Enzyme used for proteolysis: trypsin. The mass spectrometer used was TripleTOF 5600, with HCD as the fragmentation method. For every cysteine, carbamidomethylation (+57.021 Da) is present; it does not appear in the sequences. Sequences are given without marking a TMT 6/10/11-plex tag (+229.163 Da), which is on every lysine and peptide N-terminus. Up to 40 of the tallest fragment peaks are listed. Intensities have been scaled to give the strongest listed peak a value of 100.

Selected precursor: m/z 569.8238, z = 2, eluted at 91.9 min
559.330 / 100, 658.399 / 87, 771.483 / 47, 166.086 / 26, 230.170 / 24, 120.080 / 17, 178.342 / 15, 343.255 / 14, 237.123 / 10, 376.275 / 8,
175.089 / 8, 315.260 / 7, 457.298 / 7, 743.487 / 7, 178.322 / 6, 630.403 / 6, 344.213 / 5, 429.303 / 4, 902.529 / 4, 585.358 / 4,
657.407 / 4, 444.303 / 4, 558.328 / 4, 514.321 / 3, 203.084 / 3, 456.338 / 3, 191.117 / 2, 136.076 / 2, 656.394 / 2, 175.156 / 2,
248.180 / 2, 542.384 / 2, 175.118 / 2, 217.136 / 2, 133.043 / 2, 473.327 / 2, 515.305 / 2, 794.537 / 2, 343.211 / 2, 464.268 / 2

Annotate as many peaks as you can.
y1 +F = 166.086 | y2 +A = 237.123 | b1 +I = 343.255 | b2 +T = 444.303 | b3 +D = 559.330 | b4 +V = 658.399 | b5 +I = 771.483 | b6 +M = 902.529 | a1 = 315.260 | a4 = 630.403 | a5 = 743.487 | internal MA-CO = 175.089 | internal MA = 203.084 | imm(F) = 120.080 | whole tag = 230.170

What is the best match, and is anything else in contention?
ITDVIMAF
Confidence: 0.99
Competing matches: -

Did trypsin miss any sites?
None.

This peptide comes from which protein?
Myosin-11 (MYH11, P35749), residues 786 to 793.